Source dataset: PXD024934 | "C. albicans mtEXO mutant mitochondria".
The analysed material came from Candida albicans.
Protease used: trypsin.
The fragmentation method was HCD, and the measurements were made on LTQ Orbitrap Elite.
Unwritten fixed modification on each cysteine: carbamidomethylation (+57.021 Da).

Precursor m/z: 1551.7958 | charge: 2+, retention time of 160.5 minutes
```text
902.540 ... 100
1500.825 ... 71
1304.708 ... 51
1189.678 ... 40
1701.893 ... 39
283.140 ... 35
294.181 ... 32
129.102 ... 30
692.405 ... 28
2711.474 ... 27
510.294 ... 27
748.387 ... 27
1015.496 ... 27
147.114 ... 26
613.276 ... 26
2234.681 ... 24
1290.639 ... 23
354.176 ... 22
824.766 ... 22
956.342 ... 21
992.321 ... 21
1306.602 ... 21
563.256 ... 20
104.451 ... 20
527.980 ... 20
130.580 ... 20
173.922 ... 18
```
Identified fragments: {"y(1)": 147.114, "y(2)": 294.181, "y(6)": 692.405, "y(8)": 902.540, "y(11)": 1189.678, "y(12)": 1304.708, "y(14)": 1500.825, "y(16)": 1701.893, "b(6)": 563.256, "b(11)": 1015.496, "y(1)-H2O": 129.102, "internal APN": 283.140, "internal APNA": 354.176, "internal PIVAE": 510.294, "internal PNAAVC": 613.276}
Possible sequences: {"AAADYAPNAAVCIISNPVN(deam)STVPIVAEVFK": "strong, 90%"}
Molecular formula: C139H220N34O44S | Calculated monoisotopic mass: 3101.5743 Da | Protein: Malate dehydrogenase (MDH1-1, Q5AMP4) | Taxon: Candida albicans | Observed mass: 3101.577 Da | Residues whose order the peaks leave open: A1-A6, P7-V11, C12-I14, S15-N16, P17-V18, S20-V22, P23-I24, V25-V28